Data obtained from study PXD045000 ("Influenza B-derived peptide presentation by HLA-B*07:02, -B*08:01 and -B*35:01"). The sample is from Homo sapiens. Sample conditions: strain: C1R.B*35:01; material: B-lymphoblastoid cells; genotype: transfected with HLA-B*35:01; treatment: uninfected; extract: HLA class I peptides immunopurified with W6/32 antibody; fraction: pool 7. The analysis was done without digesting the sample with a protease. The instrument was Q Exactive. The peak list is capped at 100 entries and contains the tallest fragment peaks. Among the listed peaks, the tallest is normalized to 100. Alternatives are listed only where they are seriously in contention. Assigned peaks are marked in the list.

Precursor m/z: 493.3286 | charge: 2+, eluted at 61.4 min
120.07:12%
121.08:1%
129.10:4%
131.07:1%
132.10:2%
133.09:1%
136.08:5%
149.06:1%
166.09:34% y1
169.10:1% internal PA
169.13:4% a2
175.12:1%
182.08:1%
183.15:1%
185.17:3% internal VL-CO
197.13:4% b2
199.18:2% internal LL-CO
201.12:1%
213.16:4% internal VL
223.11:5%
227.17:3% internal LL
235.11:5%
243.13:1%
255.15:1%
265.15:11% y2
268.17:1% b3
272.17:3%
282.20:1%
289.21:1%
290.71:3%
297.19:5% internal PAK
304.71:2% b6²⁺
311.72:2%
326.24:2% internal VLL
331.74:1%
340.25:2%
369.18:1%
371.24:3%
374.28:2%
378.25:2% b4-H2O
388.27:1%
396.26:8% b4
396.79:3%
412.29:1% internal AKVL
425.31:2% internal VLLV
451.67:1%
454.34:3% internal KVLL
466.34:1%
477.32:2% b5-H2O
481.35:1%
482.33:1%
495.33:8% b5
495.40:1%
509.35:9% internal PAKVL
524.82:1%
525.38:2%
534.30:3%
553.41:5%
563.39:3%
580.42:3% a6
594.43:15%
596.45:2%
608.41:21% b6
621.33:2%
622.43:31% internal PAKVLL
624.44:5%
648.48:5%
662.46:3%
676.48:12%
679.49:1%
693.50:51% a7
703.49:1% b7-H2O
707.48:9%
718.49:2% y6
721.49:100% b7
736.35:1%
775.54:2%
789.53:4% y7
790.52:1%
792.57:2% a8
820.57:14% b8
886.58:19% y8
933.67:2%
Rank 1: VPAKVLLVF
ID confidence: 0.99
Could also be: none
Mods: none; Precursor error: +5.5 ppm; Explained intensity: 71%; Backbone bonds with an ion: 8 of 8; Measured neutral mass: 984.643 Da